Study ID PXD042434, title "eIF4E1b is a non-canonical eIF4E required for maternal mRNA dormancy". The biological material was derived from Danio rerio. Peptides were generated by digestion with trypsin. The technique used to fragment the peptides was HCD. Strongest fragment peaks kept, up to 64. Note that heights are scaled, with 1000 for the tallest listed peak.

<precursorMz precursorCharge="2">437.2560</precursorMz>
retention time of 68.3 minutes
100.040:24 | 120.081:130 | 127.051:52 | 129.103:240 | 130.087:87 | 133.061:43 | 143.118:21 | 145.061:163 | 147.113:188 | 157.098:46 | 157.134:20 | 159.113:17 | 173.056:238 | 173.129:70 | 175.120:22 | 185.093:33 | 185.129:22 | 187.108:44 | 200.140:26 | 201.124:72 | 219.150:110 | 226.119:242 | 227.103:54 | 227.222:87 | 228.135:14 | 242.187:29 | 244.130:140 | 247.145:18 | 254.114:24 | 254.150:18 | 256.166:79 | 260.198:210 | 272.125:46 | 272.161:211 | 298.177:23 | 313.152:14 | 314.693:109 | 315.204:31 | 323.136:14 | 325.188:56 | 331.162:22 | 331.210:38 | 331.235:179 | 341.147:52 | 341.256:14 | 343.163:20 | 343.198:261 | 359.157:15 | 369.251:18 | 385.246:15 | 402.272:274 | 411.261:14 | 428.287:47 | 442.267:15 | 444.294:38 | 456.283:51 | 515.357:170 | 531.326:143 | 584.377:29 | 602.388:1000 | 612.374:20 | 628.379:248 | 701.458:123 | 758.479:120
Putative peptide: N(deam)GVSLAALK
Estimated confidence: 0.99
Runners-up: none found
Matched intensity: 71%; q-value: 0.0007; Precursor neutral mass: 872.497 Da
Fragment annotation:
129.103,y1-H2O+
130.087,y1-NH3+
145.061,a2+
147.113,y1+
157.098,int GV
157.134,int LA-CO
159.113,int VS-CO
173.056,b2+
173.129,int SL-CO
185.129,int LA
187.108,int VS
201.124,int SL
242.187,y2-H2O+
244.130,a3+
254.114,b3-H2O+
254.150,int SLA-H2O
256.166,int LAA
260.198,y2+
272.125,b3+
272.161,int SLA
331.162,a4+
331.235,y3+
341.147,b4-H2O+
343.198,int SLAA
359.157,b4+
369.251,int LAAL
385.246,y4-NH3+
402.272,y4+
515.357,y5+
584.377,y6-H2O+
602.388,y6+
701.458,y7+
758.479,y8+